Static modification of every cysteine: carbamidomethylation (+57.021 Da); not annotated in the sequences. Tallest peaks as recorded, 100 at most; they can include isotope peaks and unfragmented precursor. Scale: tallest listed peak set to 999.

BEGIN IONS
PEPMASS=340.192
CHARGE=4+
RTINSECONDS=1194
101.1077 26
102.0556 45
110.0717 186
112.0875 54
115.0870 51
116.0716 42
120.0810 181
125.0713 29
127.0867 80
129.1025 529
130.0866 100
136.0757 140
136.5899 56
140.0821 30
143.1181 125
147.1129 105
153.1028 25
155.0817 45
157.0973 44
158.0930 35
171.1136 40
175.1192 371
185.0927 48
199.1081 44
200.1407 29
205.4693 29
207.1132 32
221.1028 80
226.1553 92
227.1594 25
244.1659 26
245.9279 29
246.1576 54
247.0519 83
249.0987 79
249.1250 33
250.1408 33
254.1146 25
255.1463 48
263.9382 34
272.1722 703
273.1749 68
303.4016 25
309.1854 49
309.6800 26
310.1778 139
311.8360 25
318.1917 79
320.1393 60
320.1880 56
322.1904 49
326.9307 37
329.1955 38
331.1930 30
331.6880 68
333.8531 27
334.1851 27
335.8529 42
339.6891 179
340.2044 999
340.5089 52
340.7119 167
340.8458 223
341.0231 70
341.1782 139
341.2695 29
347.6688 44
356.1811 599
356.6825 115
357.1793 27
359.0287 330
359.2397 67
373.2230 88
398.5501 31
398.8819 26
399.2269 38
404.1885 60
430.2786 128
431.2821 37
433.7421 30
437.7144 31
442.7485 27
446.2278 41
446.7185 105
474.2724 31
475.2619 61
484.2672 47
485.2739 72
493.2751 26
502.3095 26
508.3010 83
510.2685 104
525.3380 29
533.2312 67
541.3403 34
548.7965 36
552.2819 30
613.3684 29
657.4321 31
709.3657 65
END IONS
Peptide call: KPTSAKPSSTTPR 99%
Mods: none; Chemical formula: C57H100N18O20; Calculated mass: 1356.7361 Da; Explained intensity: 23%; Bonds covered: 8 of 12; Source protein: Microtubule-associated protein 4 (MAP4, P27816); Protein's organism: Homo sapiens; Residues whose order the peaks leave open: K1-P2, T3-A5, P7-S8
Identified fragments:
m/z 101.1077: a1
m/z 112.0875: immonium R-NH3
m/z 136.5899: y2++
m/z 158.0930: y1-NH3
m/z 175.1192: y1
m/z 199.1081: b4-NH3++
m/z 226.1553: b2
m/z 227.1594: b2 M+1
m/z 255.1463: y2-NH3
m/z 272.1722: y2
m/z 273.1749: y2 M+1
m/z 310.1778: b3-NH3
m/z 357.1793: int(PTSA)
m/z 373.2230: y3
m/z 399.2269: b8++
m/z 433.7421: b9-H2O++
m/z 442.7485: b9++
m/z 474.2724: y4
m/z 484.2672: b10-H2O++
m/z 485.2739: b5
m/z 493.2751: b10++
m/z 613.3684: b6

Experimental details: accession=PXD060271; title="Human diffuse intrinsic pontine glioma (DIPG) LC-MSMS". Taxonomy: Homo sapiens. Experimental condition: material: cells; extract: anti-Flag immunoprecipitation. Enzyme: trypsin. The spectra come from Q Exactive HF, and fragmentation was by HCD.